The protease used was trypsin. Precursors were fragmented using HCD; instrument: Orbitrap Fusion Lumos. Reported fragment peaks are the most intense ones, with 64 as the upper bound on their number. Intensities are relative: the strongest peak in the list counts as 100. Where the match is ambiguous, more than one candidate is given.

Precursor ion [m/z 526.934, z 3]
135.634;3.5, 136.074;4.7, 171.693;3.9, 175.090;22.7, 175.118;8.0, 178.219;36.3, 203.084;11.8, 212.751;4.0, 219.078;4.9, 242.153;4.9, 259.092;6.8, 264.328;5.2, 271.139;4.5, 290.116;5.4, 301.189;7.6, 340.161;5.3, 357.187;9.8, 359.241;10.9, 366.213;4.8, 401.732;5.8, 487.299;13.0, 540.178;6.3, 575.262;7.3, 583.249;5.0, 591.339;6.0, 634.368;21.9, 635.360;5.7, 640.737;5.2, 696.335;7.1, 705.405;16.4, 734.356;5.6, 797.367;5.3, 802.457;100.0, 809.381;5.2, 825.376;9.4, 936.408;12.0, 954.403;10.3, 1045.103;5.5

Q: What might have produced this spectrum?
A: MASMNK[+114.0429]PAFQAIR, probability 99%

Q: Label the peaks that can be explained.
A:
  175.12 y1
  359.24 y3
  487.30 y4
  634.37 y5
  705.41 y6
  802.46 y7
  401.73 y7^2+
  203.08 b2
  290.12 b3
  175.09 a2
  219.08 int(SM)
  357.19 int(NK[+114.0429])
  575.26 int(SMNK[+114.0429])

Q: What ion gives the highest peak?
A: The ion at m/z 802.457 is y7, corresponding to the last 7 residues (PAFQAIR), charge 1+.